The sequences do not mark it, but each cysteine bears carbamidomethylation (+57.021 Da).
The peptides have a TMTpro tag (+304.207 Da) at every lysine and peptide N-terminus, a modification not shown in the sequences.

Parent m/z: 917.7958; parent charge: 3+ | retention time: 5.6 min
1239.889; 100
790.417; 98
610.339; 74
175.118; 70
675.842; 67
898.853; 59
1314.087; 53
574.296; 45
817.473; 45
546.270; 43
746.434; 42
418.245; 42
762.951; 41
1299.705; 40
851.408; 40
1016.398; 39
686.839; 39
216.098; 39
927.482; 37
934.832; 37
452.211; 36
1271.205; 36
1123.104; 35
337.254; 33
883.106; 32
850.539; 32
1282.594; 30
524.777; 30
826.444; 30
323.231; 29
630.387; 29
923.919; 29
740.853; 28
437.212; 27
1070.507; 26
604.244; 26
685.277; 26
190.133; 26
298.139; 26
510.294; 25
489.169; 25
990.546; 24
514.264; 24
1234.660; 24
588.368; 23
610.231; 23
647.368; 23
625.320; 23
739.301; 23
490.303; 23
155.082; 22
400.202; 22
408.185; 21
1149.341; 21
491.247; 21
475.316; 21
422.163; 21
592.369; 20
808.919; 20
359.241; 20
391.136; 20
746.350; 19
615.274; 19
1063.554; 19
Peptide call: VQDVANNTNEEAGDGTTTATVLAR, fair, 80%; another sequence or form, speculative, 20%
Marked peaks:
- y1, 175.118
- y3, 359.241
- y6, 630.387
- b3, 647.368
- b4, 746.434
- b5, 817.473
- y10, 990.546

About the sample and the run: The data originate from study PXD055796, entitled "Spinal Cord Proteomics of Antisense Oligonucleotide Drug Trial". The sample material stems from Homo sapiens. Sample conditions: run type: fraction series; material: spinal cord tissue; extract: high-pH reversed-phase peptide fraction; fraction: 43. Protease for the digest: trypsin. Which instrument and fragmentation? Orbitrap Astral and HCD.